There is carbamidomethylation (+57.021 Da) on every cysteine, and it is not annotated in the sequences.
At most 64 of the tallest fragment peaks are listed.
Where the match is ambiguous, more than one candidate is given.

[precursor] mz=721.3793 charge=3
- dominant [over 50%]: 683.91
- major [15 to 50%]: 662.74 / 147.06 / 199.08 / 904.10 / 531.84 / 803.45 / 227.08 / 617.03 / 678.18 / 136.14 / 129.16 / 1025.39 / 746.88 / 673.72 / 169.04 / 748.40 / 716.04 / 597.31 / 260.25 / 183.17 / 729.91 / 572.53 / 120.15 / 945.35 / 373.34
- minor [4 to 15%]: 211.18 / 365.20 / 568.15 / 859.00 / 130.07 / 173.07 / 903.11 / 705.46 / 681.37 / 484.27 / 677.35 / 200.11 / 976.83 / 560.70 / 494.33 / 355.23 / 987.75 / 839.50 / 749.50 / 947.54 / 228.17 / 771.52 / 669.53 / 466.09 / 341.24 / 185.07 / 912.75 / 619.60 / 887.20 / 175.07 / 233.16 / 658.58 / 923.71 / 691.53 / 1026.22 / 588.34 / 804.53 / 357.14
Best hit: IPEQEYYDHGILM(ox)IAILK
Confidence: 0.99
Modified residues: oxidation on M13 | Formula: C100H156N22O29S | Calculated monoisotopic mass: 2161.1129 Da | Precursor mass error: +1.5 ppm | Explained intensity: 36% | Precursor neutral mass: 2161.116 Da | Order not fixed by the main ion series: E3-E5, Y6-H9, I14-A15
Fragment assignments: y1-H2O at 129.16, Imm-Y at 136.14, y1 at 147.06, a2 at 183.17, b2 at 211.18, y2 at 260.25, y3 at 373.34, y9^2 at 494.33, b9^2 at 588.34, b5 at 597.31, b10^2 at 617.03, y17^3 at 683.91, b12^2 at 729.91, b13^2 at 803.45, y16^2 at 976.83, y9 at 987.75, y17^2 at 1025.39

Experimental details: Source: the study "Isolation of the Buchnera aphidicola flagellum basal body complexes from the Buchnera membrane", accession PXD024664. Sample origin: Buchnera aphidicola str. APS (Acyrthosiphon pisum). Conditions of this sample: strain: APS (symbiont of Acyrthosiphon pisum); material: Buchnera cells isolated from pea aphids; host: Acyrthosiphon pisum line LSR1, 4th instar. Enzyme used for proteolysis: trypsin. Instrument of acquisition: Orbitrap Fusion. Fragment m/z values are accurate only to about 0.5.